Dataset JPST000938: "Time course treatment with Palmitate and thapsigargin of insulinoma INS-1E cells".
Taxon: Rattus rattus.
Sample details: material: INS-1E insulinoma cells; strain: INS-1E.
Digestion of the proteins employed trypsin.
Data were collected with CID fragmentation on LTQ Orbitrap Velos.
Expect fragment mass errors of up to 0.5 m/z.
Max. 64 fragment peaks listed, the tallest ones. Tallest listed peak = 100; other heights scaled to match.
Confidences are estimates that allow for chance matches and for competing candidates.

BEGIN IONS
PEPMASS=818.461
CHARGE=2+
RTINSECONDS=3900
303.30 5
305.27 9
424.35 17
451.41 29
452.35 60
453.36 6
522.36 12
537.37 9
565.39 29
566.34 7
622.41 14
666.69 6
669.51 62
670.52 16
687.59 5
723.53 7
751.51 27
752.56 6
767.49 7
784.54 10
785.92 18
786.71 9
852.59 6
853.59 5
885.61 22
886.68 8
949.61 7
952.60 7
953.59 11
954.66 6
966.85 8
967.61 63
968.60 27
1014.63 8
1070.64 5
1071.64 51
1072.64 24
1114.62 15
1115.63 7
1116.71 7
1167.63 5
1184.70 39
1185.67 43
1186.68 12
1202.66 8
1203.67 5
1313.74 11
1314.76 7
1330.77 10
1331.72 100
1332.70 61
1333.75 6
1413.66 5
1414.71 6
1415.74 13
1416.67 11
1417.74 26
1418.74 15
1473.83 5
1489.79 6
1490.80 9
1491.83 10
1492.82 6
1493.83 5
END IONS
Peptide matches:
1. [+304.2054]-FLGETDFAK[+304.2054]	almost certain, 99%
Modifications: an iTRAQ 8-plex tag on the N-terminus and an iTRAQ 8-plex tag on K9
Share of listed intensity explained: 60%
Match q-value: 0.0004
Peak assignments: b6 at 967.61, y3 at 669.51, b1 at 452.35, y7 at 1071.64, b8 at 1185.67, y8 at 1184.70, b2 at 565.39, y1 at 451.41, b6 isotope at 968.60, b4 at 751.51, y7 isotope at 1072.64, y5 at 885.61, a1 at 424.35, y3 isotope at 670.52, b7 at 1114.62, b3 at 622.41, b8 isotope at 1186.68, y2 at 522.36, y4 at 784.54, a2 at 537.37, y5 isotope at 886.68, y6 at 1014.63, b7 isotope at 1115.63, b6-H2O at 949.61, y4-NH3 at 767.49, a4 at 723.53, b2 isotope at 566.34, b1 isotope at 453.36, b5 at 852.59, b4 isotope at 752.56